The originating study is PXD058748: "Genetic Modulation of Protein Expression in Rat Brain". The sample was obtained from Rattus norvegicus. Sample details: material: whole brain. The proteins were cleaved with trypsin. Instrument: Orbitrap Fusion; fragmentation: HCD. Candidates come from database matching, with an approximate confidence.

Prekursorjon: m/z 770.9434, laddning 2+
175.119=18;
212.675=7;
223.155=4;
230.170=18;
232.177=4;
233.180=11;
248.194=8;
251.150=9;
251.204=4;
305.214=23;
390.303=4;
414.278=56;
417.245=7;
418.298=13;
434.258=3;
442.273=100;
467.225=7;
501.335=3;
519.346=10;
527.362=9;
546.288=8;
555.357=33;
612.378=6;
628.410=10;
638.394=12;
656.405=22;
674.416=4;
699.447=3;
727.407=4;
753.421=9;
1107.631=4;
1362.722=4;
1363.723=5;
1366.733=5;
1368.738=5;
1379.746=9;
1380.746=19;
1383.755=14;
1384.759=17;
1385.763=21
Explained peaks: y1 (175.119); y3 (417.245); y4 (546.288); y6 (1107.631); b1 (434.258); whole tag (305.214)
Peptide matches:
#1 [TMTpro]-EK[TMTpro]EELER | good, 85%
#2 something unlisted | speculative, 15%
Mods: a TMTpro tag on the N-terminus and a TMTpro tag on K2
Molecular formula: C54[13C]14H115N13[15N]4O22
Calculated monoisotopic mass: 1539.8754 Da
Error: -2.0 ppm
Bond coverage: 4 of 6
Measured neutral mass: 1539.872 Da
Stretches of unproven order: K2-E3, L5-E6